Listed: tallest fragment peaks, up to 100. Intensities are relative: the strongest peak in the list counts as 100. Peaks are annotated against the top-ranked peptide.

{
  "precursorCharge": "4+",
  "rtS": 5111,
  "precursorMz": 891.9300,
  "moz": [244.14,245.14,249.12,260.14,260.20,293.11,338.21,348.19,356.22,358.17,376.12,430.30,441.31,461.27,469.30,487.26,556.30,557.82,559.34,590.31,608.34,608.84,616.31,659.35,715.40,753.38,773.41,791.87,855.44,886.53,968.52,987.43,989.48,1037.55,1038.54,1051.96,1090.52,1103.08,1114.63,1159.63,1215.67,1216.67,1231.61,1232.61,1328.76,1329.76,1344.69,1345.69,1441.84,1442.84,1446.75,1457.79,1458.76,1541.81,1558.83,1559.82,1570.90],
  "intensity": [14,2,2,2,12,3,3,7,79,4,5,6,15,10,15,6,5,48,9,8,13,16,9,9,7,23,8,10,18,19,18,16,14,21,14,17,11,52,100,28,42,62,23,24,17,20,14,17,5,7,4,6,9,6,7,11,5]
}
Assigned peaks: 348.19 (y3 +NSK); 461.27 (y4 +L); 590.31 (y5 +E); 753.38 (y6 +Y); 791.87 (y14^2); 987.43 (y17^2 +FED); 1051.96 (y18^2 +E); 356.22 (b3 +LLE); 469.30 (b4 +I); 1159.63 (b10); 1216.67 (b11 +G); 608.84 (b11^2); 338.21 (b3-H2O); 1345.69 (b12-H2O); 441.31 (a4)
Peptide: LLEIDLKNGYGFVEFEDSRDADDAVYELNSK 90%
Modified residues: none
Intensity explained: 34%
Bonds covered: 11 of 30
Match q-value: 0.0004
From protein: Serine/arginine-rich splicing factor 6 (Srsf6, Q3TWW8)
Organism: Mus musculus
Precursor neutral mass: 3563.691 Da
Order not shown by the fragments: L1-E3, D5-Y10, F12-V13, F15-D17, S18-V25, N29-K31

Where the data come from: Sampled organism(s): Mus musculus. Sample conditions: material: nuclear extract; extract: GFP-trap immunoprecipitate. The digest was prepared with trypsin. Measured on Q Exactive HF-X (HCD).